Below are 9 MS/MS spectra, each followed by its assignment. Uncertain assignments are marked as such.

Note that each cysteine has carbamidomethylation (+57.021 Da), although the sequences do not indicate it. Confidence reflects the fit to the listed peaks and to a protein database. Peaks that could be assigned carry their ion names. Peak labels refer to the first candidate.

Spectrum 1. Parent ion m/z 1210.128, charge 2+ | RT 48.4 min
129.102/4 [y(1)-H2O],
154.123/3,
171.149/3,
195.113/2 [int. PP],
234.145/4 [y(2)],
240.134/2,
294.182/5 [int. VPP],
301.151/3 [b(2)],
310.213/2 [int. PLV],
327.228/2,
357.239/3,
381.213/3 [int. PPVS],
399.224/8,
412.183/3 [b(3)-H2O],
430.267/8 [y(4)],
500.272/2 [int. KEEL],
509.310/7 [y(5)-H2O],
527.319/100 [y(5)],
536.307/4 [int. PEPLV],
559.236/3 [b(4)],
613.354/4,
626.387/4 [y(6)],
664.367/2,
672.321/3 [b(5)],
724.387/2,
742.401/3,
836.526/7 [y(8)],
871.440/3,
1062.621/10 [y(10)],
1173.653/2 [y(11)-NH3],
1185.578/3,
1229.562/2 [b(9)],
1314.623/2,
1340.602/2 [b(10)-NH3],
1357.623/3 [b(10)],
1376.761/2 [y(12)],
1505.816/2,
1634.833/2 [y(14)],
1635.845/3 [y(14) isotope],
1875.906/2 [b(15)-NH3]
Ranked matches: {"(carb)-EKEELIEEWQPEPLVPPVSK": 0.85, "anything else": 0.15}

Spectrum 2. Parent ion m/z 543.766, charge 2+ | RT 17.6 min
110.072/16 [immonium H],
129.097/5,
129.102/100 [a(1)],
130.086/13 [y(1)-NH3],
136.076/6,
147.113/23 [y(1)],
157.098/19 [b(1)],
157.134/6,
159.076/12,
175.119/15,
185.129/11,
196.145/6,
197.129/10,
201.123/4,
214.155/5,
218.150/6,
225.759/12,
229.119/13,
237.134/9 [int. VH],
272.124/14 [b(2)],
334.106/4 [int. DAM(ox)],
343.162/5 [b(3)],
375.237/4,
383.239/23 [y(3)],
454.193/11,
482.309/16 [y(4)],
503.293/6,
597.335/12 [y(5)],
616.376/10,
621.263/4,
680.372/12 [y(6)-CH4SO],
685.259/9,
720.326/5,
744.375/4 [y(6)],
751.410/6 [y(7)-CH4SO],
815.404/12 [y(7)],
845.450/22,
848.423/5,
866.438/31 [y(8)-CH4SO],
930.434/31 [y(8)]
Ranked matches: {"(carb)-IDAM(ox)DVHVK": 0.90}

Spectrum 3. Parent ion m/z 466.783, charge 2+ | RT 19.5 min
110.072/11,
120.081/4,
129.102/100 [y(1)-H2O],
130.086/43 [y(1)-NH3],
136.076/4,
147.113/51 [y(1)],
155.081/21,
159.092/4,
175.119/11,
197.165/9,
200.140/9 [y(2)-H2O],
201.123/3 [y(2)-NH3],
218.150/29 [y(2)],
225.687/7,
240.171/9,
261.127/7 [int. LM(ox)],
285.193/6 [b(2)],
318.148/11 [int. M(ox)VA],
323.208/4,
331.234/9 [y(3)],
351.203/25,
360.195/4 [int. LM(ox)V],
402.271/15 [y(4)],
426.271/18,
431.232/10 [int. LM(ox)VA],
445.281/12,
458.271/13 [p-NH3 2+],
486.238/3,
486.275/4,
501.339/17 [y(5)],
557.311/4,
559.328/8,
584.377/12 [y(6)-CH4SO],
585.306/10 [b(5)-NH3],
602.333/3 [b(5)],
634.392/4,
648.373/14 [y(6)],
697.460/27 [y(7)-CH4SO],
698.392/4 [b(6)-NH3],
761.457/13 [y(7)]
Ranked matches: {"(carb)-KLM(ox)VALAK": 0.90}

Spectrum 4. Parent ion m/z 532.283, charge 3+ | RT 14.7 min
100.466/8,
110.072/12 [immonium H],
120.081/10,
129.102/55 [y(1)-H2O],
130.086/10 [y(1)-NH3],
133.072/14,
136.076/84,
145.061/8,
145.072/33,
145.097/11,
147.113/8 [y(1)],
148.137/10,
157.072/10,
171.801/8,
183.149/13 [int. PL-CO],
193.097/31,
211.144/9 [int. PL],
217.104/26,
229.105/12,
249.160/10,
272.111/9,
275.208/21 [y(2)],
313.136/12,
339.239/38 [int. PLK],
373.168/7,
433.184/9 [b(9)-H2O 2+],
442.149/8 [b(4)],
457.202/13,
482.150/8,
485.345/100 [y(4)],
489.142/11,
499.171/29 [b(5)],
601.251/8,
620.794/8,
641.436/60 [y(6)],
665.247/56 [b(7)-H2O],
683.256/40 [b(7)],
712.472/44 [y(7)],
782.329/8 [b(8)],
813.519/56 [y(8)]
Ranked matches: {"(carb)-M(ox)HGGGPSVTAGVPLKK": 0.85, "anything else": 0.15}

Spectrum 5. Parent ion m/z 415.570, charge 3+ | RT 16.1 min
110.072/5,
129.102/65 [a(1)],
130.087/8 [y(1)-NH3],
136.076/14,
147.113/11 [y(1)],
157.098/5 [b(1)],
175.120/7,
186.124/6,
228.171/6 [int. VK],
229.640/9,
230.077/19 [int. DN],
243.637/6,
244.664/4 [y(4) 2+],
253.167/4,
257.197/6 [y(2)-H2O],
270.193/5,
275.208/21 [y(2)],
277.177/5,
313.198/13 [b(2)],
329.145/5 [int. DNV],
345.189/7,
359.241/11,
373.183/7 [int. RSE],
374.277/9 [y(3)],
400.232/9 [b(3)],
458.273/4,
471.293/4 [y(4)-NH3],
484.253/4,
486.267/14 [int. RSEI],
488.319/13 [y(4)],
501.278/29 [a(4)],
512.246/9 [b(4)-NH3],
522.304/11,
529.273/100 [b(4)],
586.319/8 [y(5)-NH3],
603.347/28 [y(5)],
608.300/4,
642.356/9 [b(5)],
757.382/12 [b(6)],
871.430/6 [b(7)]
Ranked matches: {"(carb)-LRSEIDNVKK": 0.85, "anything else": 0.15}

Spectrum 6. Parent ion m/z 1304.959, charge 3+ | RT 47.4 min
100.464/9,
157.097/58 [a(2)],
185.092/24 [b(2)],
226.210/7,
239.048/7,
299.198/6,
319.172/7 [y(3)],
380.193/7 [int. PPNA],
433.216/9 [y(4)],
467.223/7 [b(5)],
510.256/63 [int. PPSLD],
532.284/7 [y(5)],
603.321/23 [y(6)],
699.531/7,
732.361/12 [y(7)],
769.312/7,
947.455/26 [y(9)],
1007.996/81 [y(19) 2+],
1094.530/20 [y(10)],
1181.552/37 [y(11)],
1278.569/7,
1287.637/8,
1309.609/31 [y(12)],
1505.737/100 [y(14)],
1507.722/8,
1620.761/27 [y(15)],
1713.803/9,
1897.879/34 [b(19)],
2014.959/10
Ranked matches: {"SPPNAGYLVMVSHGASAEEPPSLDPVQSFSQEAVNSGR selected as M+1": 0.90}

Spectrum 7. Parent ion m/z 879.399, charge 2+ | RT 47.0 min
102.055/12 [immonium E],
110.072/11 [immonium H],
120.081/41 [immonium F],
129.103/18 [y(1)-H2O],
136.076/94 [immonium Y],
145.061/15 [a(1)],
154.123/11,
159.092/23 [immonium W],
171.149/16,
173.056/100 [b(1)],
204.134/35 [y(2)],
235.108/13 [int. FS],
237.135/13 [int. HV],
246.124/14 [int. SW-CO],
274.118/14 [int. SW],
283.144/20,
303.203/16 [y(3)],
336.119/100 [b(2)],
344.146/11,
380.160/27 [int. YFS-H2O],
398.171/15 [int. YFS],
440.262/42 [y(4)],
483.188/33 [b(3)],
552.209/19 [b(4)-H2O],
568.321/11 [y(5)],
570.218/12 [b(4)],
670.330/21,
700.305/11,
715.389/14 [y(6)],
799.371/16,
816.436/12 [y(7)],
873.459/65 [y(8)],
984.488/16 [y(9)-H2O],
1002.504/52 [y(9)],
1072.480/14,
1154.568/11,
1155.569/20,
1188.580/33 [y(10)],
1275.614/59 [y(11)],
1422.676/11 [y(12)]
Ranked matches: {"(carb)-EYFSWEGTFQHVGK": 0.90}

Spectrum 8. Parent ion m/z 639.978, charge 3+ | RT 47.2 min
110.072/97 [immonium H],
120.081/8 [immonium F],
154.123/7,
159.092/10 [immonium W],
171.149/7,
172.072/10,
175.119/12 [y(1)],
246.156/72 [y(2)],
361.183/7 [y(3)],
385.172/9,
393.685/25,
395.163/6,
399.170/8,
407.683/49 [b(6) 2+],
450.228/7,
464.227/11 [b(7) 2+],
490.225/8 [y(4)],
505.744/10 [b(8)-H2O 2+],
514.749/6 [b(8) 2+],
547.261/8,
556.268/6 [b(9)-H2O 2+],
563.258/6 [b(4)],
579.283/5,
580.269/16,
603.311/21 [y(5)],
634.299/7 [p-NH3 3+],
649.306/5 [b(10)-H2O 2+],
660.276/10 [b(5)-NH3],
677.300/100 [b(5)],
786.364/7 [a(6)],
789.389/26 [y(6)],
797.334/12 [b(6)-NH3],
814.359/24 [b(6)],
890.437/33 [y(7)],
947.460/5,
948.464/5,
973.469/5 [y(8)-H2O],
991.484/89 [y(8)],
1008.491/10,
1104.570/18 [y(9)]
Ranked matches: {"(carb)-RDTFNHLTTWLEDAR": 0.75, "anything else": 0.25}

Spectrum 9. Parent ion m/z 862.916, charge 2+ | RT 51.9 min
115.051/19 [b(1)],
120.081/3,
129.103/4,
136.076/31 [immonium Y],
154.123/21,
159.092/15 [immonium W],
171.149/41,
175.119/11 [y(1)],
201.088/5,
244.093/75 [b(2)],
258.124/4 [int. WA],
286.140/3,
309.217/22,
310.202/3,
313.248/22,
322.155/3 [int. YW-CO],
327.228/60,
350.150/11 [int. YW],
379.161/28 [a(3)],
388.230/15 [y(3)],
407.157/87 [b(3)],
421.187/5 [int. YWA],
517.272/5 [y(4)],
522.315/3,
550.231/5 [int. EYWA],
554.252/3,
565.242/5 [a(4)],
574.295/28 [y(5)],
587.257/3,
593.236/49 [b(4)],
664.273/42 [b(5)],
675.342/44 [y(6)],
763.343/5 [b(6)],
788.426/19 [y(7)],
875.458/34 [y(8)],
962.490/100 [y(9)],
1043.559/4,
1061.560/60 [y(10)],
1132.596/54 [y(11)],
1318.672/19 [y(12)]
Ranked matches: {"(carb)-AEYWAVSSLTGENVR": 0.90}

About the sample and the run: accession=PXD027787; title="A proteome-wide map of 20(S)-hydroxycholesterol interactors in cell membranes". Sample source (organism): Mus musculus. Biotinylated probe pulldowns from NIH3T3 cell lysates; on-bead reduction, alkylation and trypsin digestion; C18 stage-tip desalting; TMT6/TMT10 labelling or label-free; Orbitrap Eclipse with real-time search and Q Exactive HF. Protease used: trypsin. Fragmentation by HCD.